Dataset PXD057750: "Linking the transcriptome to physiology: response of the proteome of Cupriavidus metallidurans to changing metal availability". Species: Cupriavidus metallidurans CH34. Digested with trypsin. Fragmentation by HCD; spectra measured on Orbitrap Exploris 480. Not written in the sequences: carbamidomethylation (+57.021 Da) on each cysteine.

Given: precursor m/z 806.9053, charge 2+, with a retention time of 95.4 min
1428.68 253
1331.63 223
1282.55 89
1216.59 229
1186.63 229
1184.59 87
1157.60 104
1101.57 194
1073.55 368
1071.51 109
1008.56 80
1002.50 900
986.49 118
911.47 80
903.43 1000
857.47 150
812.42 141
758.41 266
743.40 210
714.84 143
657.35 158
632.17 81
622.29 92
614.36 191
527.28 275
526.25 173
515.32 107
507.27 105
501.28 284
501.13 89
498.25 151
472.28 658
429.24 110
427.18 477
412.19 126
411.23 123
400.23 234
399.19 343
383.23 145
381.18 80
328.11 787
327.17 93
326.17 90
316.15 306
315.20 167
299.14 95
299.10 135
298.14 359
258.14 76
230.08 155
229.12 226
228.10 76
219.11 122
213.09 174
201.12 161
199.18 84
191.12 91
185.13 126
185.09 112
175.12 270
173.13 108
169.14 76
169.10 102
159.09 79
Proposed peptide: LAPDDVVCEITGPAR - almost certain
PTMs: only the fixed ones | Theoretical neutral mass: 1611.7927 Da | Precursor mass error: +2.1 ppm | Bond coverage: 11 of 14 | Taxon: Cupriavidus metallidurans | Measured neutral mass: 1611.796 Da | Residues whose order the peaks leave open: L1-A2, G12-A14
Assignments: 175.12 y1, 185.13 b2, 327.17 int TGPA, 328.11 int PDD, 400.23 y4, 427.18 int PDDV, 501.28 y5, 526.25 int PDDVV, 614.36 y6, 714.84 y13++, 743.40 y7, 903.43 y8, 1002.50 y9, 1101.57 y10, 1216.59 y11, 1331.63 y12, 1428.68 y13